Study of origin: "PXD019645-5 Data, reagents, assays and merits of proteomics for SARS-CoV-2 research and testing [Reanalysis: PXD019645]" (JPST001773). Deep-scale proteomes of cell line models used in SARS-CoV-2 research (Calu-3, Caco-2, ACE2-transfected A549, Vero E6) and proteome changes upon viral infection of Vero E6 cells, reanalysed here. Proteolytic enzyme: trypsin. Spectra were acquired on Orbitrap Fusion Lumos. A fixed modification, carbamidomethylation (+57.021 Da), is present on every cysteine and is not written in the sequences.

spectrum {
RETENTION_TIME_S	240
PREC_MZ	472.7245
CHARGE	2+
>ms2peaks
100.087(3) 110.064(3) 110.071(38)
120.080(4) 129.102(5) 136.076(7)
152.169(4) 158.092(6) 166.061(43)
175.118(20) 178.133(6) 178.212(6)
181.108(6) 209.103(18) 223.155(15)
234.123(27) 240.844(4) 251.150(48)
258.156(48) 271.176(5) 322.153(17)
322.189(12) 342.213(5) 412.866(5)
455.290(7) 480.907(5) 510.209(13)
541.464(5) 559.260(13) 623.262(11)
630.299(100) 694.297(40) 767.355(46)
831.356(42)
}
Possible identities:
  IHAWDM[+15.9949]R (99%)
Calculated mass: 943.4334 Da | Matched intensity: 73% | Bond coverage: 5 of 6 | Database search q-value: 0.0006 | Measured neutral mass: 943.434 Da
Fragment annotation: 630.299 -> y5-CH4SO, 258.156 -> y2-CH4SO, 251.150 -> b2, 767.355 -> y6-CH4SO, 831.356 -> y6, 694.297 -> y5, 110.071 -> imm H, 175.118 -> y1, 322.153 -> y2, 223.155 -> a2, 510.209 -> int HAWD, 559.260 -> y4-CH4SO, 322.189 -> b3, 623.262 -> y4, 158.092 -> y1-NH3